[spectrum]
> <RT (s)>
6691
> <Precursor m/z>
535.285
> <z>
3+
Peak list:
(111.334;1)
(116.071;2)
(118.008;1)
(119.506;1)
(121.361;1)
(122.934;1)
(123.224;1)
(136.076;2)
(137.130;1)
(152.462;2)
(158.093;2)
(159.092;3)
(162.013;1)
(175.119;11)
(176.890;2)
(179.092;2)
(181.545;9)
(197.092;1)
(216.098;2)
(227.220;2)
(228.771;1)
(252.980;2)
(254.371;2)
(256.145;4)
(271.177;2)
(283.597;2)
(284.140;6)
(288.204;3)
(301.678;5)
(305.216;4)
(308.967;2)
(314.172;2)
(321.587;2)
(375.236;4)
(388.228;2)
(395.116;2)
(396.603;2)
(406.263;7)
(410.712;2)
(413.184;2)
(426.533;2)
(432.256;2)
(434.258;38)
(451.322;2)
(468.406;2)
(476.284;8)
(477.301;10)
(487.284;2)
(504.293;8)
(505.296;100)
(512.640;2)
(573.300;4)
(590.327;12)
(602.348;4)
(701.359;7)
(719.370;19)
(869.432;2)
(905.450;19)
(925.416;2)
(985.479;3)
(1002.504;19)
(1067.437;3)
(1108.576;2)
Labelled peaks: y1 = 175.119, y2 = 288.204, y3 = 375.236, y4 = 476.284, y5 = 590.327, y6 = 719.370, y7 = 905.450, y8 = 1002.504, b1 = 434.258, b2 = 505.296, b3 = 602.348, y1-NH3 = 158.093, y2-NH3 = 271.177, y5-NH3 = 573.300, y6-H2O = 701.359, y8-NH3 = 985.479, b2-H2O = 487.284, a1 = 406.263, a2 = 477.301, int NT = 216.098, int PW-CO = 256.145, int PW = 284.140, int PWE = 413.184, Imm-W = 159.092, intact tag = 305.216
Plausible peptides:
  (tmtpro)-EAPPWENTSLR [99%]
Formula: C65[13C]7H111N17[15N]2O22; Matched intensity: 78%; Backbone bonds with an ion: 10 of 10; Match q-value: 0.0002; Species: Mus musculus; Precursor neutral mass: 1602.833 Da

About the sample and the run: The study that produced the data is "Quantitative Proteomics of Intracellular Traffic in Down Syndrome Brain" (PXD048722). organism=Mus musculus. Cortex synaptic (Triton-insoluble) fraction; urea/thiourea extraction, barocycler trypsin digestion, TMTpro 16plex labelling, high-pH reversed-phase fractionation with concatenation; nanoLC C18 on Orbitrap Eclipse with FAIMS (CV -45/-60/-75), HCD MS2. Recorded for this sample: strain: Ts65Dn x B6C3F1 offspring; material: cerebral cortex synaptic fraction; extract: Triton-insoluble synaptic fraction. Proteins were subjected to digestion with trypsin.